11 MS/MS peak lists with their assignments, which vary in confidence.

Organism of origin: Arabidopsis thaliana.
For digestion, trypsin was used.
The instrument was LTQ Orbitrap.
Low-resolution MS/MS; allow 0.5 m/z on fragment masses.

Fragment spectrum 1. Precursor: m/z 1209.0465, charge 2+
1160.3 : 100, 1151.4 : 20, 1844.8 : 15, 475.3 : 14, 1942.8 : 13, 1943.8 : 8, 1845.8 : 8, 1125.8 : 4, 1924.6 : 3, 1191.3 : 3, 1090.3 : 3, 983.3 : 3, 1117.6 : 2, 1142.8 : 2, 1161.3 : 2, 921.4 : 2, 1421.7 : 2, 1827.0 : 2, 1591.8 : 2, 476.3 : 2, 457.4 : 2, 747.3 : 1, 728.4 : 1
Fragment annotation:
- 457.4: y5-H2O+
- 475.3: y5+
- 476.3: y5+ iso1
- 728.4: b7-H3PO4+
- 983.3: y19++
- 1090.3: y21++
- 1117.6: y11-NH3+
- 1125.8: y22++
- 1160.3: parent-H3PO4++
- 1421.7: y14+
- 1591.8: y16+
- 1844.8: b18-H3PO4+
- 1845.8: b18-H3PO4+ iso1
- 1942.8: b18+
- 1943.8: b18+ iso1
Proposed peptide: S[+79.9663]ATIEEDVASISGRPFSDPGSSK
Estimated probability: 80%
Other candidates: SAT[+79.9663]IEEDVASISGRPFSDPGSSK (confidence 5%)
The site of the modification is ambiguous.

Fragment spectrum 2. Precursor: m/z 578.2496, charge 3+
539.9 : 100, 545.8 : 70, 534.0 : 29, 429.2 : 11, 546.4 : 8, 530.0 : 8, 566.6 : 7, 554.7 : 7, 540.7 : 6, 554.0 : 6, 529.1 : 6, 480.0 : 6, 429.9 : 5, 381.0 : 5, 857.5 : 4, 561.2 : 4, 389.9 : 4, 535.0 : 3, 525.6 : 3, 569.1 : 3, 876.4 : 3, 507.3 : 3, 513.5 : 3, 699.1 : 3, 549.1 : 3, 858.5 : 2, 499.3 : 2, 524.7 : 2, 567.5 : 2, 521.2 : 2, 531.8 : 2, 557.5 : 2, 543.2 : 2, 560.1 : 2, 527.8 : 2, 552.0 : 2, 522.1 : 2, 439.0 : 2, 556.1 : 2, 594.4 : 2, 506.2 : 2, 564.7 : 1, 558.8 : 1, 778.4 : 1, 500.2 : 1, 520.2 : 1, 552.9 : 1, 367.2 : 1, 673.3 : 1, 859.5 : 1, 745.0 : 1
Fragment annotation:
- 389.9: b7-H3PO4++
- 429.2: y7++
- 480.0: y8++
- 545.8: parent-H3PO4+++
- 561.2: b4+
- 857.5: y7+
- 858.5: y7+ iso1
- 876.4: b7+
Proposed peptide: QHQS[+79.9663]LTTPSS[+79.9663]PVYK
Estimated probability: 50%
Other candidates: QHQSLT[+79.9663]TPSS[+79.9663]PVYK (confidence 20%); QHQSLTT[+79.9663]PSS[+79.9663]PVYK (confidence 15%); anything else (confidence 15%)
The site of the modification is ambiguous.

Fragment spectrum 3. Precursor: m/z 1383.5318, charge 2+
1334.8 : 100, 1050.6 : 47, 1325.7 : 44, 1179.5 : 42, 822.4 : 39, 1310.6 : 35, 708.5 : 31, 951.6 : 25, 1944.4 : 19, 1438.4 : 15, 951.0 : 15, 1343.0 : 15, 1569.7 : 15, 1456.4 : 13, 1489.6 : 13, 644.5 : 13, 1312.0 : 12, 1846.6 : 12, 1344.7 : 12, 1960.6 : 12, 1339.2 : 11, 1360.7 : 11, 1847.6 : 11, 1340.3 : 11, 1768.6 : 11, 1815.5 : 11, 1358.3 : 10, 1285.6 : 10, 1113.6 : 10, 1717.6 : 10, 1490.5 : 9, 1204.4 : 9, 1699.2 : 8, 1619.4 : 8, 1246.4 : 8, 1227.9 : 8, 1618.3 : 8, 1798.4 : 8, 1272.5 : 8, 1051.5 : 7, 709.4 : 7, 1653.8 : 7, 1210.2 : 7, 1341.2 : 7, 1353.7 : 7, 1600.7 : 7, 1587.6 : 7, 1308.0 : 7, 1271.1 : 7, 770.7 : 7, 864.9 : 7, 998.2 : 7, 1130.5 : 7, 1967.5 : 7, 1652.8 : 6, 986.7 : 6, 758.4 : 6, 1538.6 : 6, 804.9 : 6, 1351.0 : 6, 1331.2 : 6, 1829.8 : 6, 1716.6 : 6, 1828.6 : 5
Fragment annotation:
- 708.5: y6+
- 709.4: y6+ iso1
- 822.4: y7+
- 951.6: y8+
- 998.2: b8+
- 1050.6: y9+
- 1051.5: y9+ iso1
- 1113.6: b9+
- 1130.5: b10-H3PO4+
- 1179.5: y10+
- 1204.4: y20++
- 1210.2: b10-H2O+
- 1310.6: y11+
- 1334.8: parent-H3PO4++
- 1438.4: b12-H2O+
- 1456.4: b12+
- 1489.6: b13-H3PO4+
- 1490.5: b13-H3PO4+ iso1
- 1538.6: y13+
- 1569.7: b13-H2O+
- 1587.6: b13+
- 1716.6: b14+
- 1717.6: b15-H3PO4+
- 1768.6: y15+
- 1815.5: b15+
- 1846.6: b16-H3PO4+
- 1847.6: b16-H3PO4+ iso1
- 1960.6: b17-H3PO4+
Proposed peptide: ETENVES[+79.9663]EDDDIMEVENPMM[+15.9949]VSK
Estimated probability: 35%
Other candidates: ETENVES[+79.9663]EDDDIMEVENPM[+15.9949]MVSK (confidence 30%); ET[+79.9663]ENVESEDDDIMEVENPM[+15.9949]MVSK (confidence 20%)
The site of the modification is ambiguous.

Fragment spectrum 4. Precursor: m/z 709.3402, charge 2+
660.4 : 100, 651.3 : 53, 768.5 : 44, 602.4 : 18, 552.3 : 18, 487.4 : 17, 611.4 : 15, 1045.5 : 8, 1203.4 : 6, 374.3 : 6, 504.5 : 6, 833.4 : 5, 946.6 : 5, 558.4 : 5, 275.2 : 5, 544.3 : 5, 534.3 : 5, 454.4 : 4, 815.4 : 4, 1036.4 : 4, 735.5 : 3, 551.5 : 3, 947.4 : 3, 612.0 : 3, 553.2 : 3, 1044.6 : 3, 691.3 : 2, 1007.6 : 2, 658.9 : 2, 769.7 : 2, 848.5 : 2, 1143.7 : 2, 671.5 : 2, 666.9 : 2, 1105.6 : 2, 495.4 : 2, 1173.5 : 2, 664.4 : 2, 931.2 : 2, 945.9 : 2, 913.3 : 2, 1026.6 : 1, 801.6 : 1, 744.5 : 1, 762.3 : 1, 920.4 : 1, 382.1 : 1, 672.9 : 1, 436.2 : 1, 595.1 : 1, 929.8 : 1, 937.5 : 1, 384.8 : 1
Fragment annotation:
- 275.2: y3+
- 374.3: y4+
- 487.4: y5+
- 552.3: b5-H3PO4+
- 558.4: y6+
- 602.4: y11++
- 658.9: y12++
- 660.4: parent-H3PO4++
- 762.3: b7-H3PO4+
- 768.5: y8+
- 769.7: y8+ iso1
- 833.4: b8-H3PO4+
- 946.6: b9-H3PO4+
- 947.4: b9-H3PO4+ iso1
- 1036.4: y10+
- 1044.6: b9+
- 1045.5: b10-H3PO4+
- 1105.6: y11-H3PO4+
- 1203.4: y11+
Proposed peptide: TLS[+79.9663]S[+79.9663]TPLALVGAK
Estimated probability: 50%
Other candidates: TLS[+79.9663]ST[+79.9663]PLALVGAK (confidence 45%)
The site of the modification is ambiguous.

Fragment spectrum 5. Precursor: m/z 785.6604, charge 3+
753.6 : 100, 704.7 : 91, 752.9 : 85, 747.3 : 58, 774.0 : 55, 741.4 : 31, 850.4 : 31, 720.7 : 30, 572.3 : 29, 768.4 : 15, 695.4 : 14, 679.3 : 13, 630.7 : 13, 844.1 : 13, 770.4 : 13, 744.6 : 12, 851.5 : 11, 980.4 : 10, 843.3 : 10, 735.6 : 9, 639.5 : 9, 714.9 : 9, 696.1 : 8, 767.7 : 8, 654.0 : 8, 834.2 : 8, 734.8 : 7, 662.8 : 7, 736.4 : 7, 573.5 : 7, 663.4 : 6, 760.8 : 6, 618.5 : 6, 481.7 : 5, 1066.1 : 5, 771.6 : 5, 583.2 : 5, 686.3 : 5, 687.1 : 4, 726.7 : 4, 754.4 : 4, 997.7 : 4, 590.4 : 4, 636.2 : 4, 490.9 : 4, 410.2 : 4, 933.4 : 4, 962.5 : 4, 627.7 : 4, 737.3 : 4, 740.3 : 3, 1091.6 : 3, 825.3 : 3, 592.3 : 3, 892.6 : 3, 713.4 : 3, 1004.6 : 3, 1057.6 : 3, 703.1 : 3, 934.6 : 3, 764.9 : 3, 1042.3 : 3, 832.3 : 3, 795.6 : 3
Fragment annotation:
- 572.3: y6+
- 573.5: y6+ iso1
- 630.7: y12++ or y13-H3PO4++
- 636.2: b5+
- 662.8: b13++
- 679.3: y13++
- 695.4: a6+ or b21-H3PO4+++
- 704.7: b14-H3PO4++
- 744.6: b14-H2O++
- 767.7: y16-H3PO4++
- 843.3: b16-H3PO4++
- 850.4: y8+
- 851.5: y8+ iso1
- 933.4: y9-H3PO4+
- 980.4: b9-H2O+
- 997.7: y19++
- 1004.6: y10-H3PO4+
- 1066.1: y20++
Proposed peptide: HSHHHSSSTPSAAT[+79.9663]PT[+79.9663]PTAGAR
Estimated probability: 35%
Other candidates: HSHHHSSSTPS[+79.9663]AATPT[+79.9663]PTAGAR (confidence 10%); HSHHHSSS[+79.9663]TPSAATPT[+79.9663]PTAGAR (confidence 5%); HSHHHSSSTPS[+79.9663]AAT[+79.9663]PTPTAGAR (confidence 5%); anything else (confidence 45%)
The site of the modification is ambiguous.

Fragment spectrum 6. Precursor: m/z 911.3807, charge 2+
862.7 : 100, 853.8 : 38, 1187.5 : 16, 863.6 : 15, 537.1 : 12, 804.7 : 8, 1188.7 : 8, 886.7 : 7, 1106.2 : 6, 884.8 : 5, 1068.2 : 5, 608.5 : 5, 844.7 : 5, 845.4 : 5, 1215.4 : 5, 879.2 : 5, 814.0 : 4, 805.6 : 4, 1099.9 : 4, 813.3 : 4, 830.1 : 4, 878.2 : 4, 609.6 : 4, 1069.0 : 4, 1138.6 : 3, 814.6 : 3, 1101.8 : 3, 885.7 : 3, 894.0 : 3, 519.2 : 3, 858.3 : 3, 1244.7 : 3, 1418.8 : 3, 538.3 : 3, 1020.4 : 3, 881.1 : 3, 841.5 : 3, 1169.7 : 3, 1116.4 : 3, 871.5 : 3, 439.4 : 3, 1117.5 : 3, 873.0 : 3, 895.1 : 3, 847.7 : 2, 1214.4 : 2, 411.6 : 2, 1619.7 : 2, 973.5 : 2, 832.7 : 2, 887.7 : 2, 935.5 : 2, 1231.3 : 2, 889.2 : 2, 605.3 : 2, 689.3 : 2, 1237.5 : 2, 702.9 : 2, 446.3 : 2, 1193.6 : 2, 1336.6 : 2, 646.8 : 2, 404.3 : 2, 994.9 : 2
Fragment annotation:
- 537.1: y11-H2O++ or b5-H3PO4+
- 608.5: y6+
- 804.7: y8-H2O+
- 862.7: parent-H3PO4++
- 886.7: b8+
- 887.7: b8+ iso1
- 1169.7: y12-H2O+
- 1187.5: y12+
- 1188.7: y12+ iso1
- 1418.8: b13+
Proposed peptide: GRS[+79.9663]SS[+79.9663]PPGNVDGFSIGK
Estimated probability: 45%
Other candidates: GRSS[+79.9663]S[+79.9663]PPGNVDGFSIGK (confidence 40%); anything else (confidence 15%)
The site of the modification is ambiguous.
From protein: DNA-damage-repair/toleration protein 111 (DRT111, P42698) | Protein positions: 185-201

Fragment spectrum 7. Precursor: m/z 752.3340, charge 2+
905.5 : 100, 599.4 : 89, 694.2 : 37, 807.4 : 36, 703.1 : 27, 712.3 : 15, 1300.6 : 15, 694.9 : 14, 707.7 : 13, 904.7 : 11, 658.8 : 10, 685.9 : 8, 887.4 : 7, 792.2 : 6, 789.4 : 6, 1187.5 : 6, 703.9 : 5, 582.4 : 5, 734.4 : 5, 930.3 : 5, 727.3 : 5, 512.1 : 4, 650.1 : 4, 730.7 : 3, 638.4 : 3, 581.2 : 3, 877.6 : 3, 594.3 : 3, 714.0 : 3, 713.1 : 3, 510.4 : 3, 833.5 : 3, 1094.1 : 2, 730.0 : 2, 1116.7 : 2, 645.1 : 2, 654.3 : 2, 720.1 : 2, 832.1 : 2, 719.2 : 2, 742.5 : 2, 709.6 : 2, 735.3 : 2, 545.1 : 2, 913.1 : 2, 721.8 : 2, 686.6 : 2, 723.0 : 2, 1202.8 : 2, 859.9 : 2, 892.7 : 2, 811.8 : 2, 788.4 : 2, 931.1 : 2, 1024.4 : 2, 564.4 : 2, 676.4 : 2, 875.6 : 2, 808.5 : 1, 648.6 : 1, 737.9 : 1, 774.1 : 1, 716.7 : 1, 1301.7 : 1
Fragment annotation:
- 512.1: b4+
- 581.2: b5-H3PO4+
- 582.4: y6-NH3+
- 599.4: y6+
- 658.8: b12-H3PO4++
- 694.2: b6-H3PO4+
- 703.1: parent-H3PO4++
- 707.7: b12++
- 712.3: y7+
- 792.2: b6+
- 807.4: b7-H3PO4+
- 808.5: b7-H3PO4+ iso1
- 887.4: b7-H2O+
- 905.5: b7+
- 1187.5: b10+
- 1300.6: b11+
- 1301.7: b11+ iso1
Proposed peptide: ST[+79.9663]RSS[+79.9663]LIPNALNA
Estimated probability: 30%
Other candidates: ST[+79.9663]RS[+79.9663]SLIPNALNA (confidence 20%); S[+79.9663]TRSS[+79.9663]LIPNALNA (confidence 20%); S[+79.9663]TRS[+79.9663]SLIPNALNA (confidence 15%); anything else (confidence 15%)
The site of the modification is ambiguous.

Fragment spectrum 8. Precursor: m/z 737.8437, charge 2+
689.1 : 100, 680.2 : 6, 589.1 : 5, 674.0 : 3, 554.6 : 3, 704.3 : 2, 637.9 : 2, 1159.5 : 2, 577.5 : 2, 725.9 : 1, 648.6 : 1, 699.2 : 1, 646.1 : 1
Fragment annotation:
- 554.6: y10++
- 577.5: y5+
- 589.1: y11-H3PO4++
- 637.9: y11++
- 689.1: parent-H3PO4++
Proposed peptide: SLS[+79.9663]DSEKAPYVAK
Estimated probability: 80%
Other candidates: SLSDS[+79.9663]EKAPYVAK (confidence 15%)
The site of the modification is ambiguous.

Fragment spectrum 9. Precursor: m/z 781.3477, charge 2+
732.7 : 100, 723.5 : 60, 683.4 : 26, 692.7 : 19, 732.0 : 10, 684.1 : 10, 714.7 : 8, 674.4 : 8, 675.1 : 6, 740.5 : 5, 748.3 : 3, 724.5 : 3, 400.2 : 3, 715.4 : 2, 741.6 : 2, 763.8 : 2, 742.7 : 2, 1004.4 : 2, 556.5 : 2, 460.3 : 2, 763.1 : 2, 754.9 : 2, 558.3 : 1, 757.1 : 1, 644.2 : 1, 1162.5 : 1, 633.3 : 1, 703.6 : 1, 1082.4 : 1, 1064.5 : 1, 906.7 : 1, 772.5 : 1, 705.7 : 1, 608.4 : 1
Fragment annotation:
- 400.2: y3+
- 460.3: b4-H3PO4+
- 723.5: y6+
- 732.7: parent-H3PO4++
- 906.7: y9-H3PO4+
- 1064.5: b10-H3PO4+
Proposed peptide: SFRS[+79.9663]PSPS[+79.9663]GVPKR
Estimated probability: 35%
Other candidates: SFRS[+79.9663]PS[+79.9663]PSGVPKR (confidence 30%); S[+79.9663]FRSPS[+79.9663]PSGVPKR (confidence 15%); S[+79.9663]FRSPSPS[+79.9663]GVPKR (confidence 10%)
The site of the modification is ambiguous.
From protein: Peptidyl-prolyl cis-trans isomerase CYP63 (CYP63, Q9LY75) | Protein positions: 400-412

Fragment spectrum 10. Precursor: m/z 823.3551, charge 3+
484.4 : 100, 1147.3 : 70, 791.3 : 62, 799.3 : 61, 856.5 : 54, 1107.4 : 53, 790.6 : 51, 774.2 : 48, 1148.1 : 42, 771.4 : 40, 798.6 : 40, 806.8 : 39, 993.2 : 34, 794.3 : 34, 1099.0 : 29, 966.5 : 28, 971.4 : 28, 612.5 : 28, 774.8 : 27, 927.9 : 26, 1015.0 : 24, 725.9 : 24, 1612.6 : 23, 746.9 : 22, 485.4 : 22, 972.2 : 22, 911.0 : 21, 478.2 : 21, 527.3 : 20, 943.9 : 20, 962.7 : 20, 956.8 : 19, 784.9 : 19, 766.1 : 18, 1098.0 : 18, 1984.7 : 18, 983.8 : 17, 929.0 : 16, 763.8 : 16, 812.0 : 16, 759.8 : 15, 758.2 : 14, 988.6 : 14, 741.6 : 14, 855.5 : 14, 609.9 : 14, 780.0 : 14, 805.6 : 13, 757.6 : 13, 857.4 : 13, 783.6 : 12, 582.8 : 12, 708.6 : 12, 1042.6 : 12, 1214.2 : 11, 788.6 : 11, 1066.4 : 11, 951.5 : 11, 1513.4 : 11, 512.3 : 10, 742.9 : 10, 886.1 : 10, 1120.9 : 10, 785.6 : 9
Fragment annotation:
- 484.4: y4+
- 485.4: y4+ iso1
- 527.3: b6+
- 612.5: y5+
- 708.6: b14-H3PO4++
- 741.6: y6+
- 742.9: y13-H3PO4++
- 757.6: b14++
- 758.2: b15-H3PO4++
- 771.4: b8+
- 790.6: parent-H3PO4+++
- 806.8: b15++
- 855.5: b16-H2O++
- 856.5: y7+
- 857.4: y7+ iso1
- 943.9: b18-H3PO4++
- 971.4: y16++
- 993.2: b18++
- 1015.0: y17++
- 1098.0: b20++ or y19-H2O++
- 1107.4: y19++
- 1147.3: b21++
- 1612.6: b15+
- 1984.7: b18+
Proposed peptide: LAAPSSPFDDDS[+79.9663]DDVDEQPLVR
Estimated probability: 85%
Other candidates: LAAPSS[+79.9663]PFDDDSDDVDEQPLVR (confidence 5%)
The site of the modification is ambiguous.
Backbone bonds with an ion: 10 of 21 | Order not shown by the fragments: L1-A3, P4-S5, P7-F8, D9-D14, P19-V21

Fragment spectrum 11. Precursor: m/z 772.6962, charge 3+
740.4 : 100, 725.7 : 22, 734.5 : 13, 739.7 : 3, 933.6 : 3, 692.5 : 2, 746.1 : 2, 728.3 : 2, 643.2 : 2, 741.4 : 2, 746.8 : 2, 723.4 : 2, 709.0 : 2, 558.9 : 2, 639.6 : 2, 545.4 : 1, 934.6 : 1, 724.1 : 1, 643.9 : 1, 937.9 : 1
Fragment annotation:
- 739.7: y7+
- 740.4: parent-H3PO4+++
- 933.6: y9+
- 934.6: y9+ iso1
Proposed peptide: [+42.0106]-MELESTS[+79.9663]NGRRPPPPAEIGR
Estimated probability: 40%
Other candidates: [+42.0106]-MELES[+79.9663]TSNGRRPPPPAEIGR (confidence 35%); [+42.0106]-MELEST[+79.9663]SNGRRPPPPAEIGR (confidence 10%)
The site of the modification is ambiguous.